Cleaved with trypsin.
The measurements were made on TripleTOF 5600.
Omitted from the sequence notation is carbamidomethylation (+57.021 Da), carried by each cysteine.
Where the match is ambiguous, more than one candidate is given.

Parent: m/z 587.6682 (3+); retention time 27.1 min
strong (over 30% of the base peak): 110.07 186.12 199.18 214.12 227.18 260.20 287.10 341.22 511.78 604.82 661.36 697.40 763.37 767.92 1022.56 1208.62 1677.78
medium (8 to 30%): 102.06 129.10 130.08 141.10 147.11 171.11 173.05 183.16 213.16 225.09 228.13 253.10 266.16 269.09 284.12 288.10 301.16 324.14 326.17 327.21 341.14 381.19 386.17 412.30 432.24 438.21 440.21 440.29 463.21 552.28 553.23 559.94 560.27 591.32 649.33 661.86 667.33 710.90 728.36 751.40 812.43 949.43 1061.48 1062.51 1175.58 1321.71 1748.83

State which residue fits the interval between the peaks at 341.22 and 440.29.
The step is 99.07; valine (V) has residue mass 99.07 and matches it.

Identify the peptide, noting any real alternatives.
IINVIGEPIDHKGDIK [almost certain, 99%]

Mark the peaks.
147.11 → y1
260.20 → y2
432.24 → y4
697.40 → y6
812.43 → y7
1022.56 → y9
511.78 → y9++
1208.62 → y11
604.82 → y11++
1321.71 → y12
661.36 → y12++
710.90 → y13++
767.92 → y14++
227.18 → b2
341.22 → b3
440.29 → b4
751.40 → b14++
199.18 → a2
186.12 → internal KG
213.16 → internal VI
214.12 → internal NV
228.13 → internal IN
266.16 → internal HK
284.12 → internal GEP
381.19 → internal DHK
438.21 → internal DHKG
591.32 → internal PIDHK
102.06 → Imm-E
110.07 → Imm-H
Looks chimeric with: DGNVVLAPSNPRDEHQHWFK, 4+, precursor 587.29. Ions: b2 173.05, b3 287.10, b4 386.17, y13 1677.78, y14 1748.83